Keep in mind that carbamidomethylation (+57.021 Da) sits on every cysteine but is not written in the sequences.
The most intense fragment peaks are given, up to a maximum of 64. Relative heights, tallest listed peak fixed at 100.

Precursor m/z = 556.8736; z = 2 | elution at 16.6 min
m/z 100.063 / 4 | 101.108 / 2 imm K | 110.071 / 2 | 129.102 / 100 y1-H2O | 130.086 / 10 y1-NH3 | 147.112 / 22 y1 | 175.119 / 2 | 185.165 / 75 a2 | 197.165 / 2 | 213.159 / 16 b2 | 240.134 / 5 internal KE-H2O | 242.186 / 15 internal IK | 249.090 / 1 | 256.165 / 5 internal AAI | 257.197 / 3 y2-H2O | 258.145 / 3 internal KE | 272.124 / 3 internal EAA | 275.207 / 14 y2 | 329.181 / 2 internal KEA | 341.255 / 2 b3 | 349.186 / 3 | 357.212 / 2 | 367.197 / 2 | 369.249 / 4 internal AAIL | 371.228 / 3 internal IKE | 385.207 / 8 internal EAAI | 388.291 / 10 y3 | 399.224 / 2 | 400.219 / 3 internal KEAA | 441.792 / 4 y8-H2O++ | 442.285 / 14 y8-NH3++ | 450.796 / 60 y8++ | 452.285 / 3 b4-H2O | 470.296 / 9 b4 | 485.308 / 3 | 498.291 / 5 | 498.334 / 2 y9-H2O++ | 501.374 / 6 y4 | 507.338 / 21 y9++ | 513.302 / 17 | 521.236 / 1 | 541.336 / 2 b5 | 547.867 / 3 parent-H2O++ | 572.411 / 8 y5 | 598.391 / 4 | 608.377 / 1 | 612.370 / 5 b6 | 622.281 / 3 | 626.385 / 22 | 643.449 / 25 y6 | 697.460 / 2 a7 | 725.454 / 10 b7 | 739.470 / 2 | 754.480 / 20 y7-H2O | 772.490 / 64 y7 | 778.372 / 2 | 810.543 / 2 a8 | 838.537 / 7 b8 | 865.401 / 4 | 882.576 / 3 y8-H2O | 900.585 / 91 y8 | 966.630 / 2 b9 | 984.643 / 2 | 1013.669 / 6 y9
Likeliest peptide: VIKEAAILKK (confidence 0.99)
Formula: C52H97N13O13 | Explained intensity: 89% | Protein match: Protein Niban 1 (NIBAN1, Q9BZQ8) | Taxon: Homo sapiens | Neutral mass: 1111.733 Da | Stretches of unproven order: none

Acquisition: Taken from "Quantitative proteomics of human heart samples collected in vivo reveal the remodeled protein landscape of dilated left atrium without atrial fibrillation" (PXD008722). The origin of the sample is Homo sapiens. The sample: material: right atrium biopsy; clinical group: mitral valve regurgitation; fraction: 1. The peptides come from proteins digested with trypsin. MS2 spectra: HCD, acquired on Q Exactive.